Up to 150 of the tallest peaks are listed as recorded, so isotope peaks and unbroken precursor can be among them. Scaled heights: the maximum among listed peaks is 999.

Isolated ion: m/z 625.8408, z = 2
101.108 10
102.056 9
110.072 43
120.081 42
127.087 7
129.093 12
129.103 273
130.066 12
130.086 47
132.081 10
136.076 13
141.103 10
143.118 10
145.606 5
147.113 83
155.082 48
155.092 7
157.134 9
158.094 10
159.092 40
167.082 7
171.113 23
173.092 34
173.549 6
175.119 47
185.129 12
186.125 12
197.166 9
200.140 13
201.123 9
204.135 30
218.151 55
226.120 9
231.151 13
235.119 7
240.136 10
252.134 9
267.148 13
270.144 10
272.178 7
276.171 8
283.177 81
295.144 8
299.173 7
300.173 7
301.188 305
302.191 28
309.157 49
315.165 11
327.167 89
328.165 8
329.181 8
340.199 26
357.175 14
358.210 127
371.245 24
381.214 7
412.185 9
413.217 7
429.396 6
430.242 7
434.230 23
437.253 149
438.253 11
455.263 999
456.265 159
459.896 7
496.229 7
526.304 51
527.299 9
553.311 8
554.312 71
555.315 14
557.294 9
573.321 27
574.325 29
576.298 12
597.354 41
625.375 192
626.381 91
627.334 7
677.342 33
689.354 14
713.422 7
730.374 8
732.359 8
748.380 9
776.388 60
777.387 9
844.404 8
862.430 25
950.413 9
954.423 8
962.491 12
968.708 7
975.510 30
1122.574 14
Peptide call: KFLNATAASEAK
Estimated confidence: 0.90
Could also be: none found
Modified residues: none | Bond coverage: 9 of 11 | Protein's organism: Neurospora crassa | Measured neutral mass: 1249.667 Da | Residues the ladder does not order: S9-E10
Peak assignments: 101.11 is a1, 102.06 is immonium E, 120.08 is immonium F, 129.10 is y1-H2O, 130.09 is y1-NH3, 147.11 is y1, 200.14 is y2-H2O, 201.12 is y2-NH3, 218.15 is y2, 276.17 is b2, 329.18 is y3-H2O, 371.25 is b3-H2O, 434.23 is y4, 574.33 is b5, 576.30 is y6, 677.34 is y7, 730.37 is y8-H2O, 748.38 is y8, 844.40 is y9-H2O, 862.43 is y9, 975.51 is y10, 1122.57 is y11

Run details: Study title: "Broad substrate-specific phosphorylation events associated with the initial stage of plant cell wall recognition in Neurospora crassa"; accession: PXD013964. The sample comes from Neurospora crassa. For digestion, trypsin was used. Recorded on Q Exactive.